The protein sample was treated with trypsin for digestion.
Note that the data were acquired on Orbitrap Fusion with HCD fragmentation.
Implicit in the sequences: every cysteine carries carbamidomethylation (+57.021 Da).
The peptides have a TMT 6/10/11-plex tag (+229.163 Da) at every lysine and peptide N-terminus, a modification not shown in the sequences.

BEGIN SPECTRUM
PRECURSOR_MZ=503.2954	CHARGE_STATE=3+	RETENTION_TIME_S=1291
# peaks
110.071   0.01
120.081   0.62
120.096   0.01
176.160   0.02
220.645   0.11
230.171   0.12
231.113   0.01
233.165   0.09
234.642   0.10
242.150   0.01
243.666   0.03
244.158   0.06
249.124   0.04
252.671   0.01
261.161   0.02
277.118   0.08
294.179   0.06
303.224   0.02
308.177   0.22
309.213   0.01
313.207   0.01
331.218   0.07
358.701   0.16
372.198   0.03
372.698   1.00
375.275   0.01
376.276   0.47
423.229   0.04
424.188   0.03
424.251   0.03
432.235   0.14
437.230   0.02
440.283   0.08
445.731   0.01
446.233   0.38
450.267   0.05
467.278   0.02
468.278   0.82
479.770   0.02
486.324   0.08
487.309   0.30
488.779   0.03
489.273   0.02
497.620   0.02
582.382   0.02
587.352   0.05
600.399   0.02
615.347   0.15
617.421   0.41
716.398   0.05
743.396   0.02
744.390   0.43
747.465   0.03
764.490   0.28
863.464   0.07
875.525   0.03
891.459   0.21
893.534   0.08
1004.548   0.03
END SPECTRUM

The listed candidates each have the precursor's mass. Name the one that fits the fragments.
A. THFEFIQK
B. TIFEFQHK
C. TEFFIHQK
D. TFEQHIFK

A fits best.

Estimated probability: 99%
Fragment matches:
| m/z | ion |
|---|---|
| 110.071 | imm(H) |
| 120.081 | imm(F) |
| 230.171 | intact tag |
| 233.165 | int(FI-CO) |
| 234.642 | b2++ |
| 242.150 | int(IQ) |
| 244.158 | y2-NH3++ |
| 249.124 | int(FE-CO) |
| 252.671 | y2++ |
| 261.161 | int(FI) |
| 277.118 | int(FE) |
| 303.224 | a1 |
| 308.177 | b3++ |
| 309.213 | y3++ |
| 331.218 | b1 |
| 372.698 | b4++ |
| 376.276 | y1 |
| 424.188 | int(FEF) |
| 437.230 | b5-H2O++ |
| 440.283 | a2 |
| 446.233 | b5++ |
| 450.267 | b2-H2O |
| 468.278 | b2 |
| 486.324 | y2-H2O |
| 487.309 | y2-NH3 |
| 497.620 | parent-NH3+++ |
| 587.352 | a3 |
| 600.399 | y3-NH3 |
| 615.347 | b3 |
| 617.421 | y3 |
| 716.398 | a4 |
| 744.390 | b4 |
| 747.465 | y4-NH3 |
| 764.490 | y4 |
| 863.464 | a5 |
| 875.525 | y5-H2O |
| 891.459 | b5 |
| 893.534 | y5 |
| 1004.548 | b6 |